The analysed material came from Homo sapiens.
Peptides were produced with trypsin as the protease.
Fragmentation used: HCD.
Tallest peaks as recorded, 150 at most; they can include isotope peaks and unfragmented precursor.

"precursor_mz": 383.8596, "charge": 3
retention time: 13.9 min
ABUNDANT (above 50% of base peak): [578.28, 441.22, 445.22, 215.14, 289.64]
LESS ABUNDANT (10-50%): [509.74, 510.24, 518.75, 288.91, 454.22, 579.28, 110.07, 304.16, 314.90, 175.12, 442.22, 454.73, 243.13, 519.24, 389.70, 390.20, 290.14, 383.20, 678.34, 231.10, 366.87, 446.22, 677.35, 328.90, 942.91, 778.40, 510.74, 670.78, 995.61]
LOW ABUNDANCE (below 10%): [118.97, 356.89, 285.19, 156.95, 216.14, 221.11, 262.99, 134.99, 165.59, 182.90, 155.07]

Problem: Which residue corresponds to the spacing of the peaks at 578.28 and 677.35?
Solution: The gap comes to 99.07. The residue that fits is valine (V), residue mass 99.07.

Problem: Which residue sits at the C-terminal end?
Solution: Arginine [R].

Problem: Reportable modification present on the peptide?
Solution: None to report.

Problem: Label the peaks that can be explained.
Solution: 578.28: y4 | 441.22: y3 | 445.22: y7-H2O²⁺ | 215.14: a2 | 289.64: y4²⁺ | 509.74: y8-H2O²⁺ | 510.24: y8-H2O²⁺+i | 518.75: y8²⁺ | 454.22: y7²⁺ | 579.28: y4+i | 110.07: imm(H) | 304.16: y2 | 175.12: y1 | 442.22: y3+i | 454.73: y7²⁺+i | 243.13: b2 | 519.24: y8²⁺+i | 389.70: y6²⁺ | 390.20: y6²⁺+i | 290.14: y4²⁺+i | 231.10: int(ET) | 677.35: y5 | 778.40: y6 | 510.74: y8-H2O²⁺+2i | 216.14: a2+i | 221.11: y3²⁺

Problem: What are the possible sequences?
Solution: LEETVHHER
Posterior probability: 99%

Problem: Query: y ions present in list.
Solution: y1, y2, y3, y4, y5, y6, y7 and y8.

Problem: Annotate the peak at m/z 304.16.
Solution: You are looking at y2 at m/z 304.16, which corresponds to the last 2 residues (ER), charge 1+.

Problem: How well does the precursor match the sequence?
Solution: The error is -0.4 ppm relative to the theoretical m/z of 383.8598.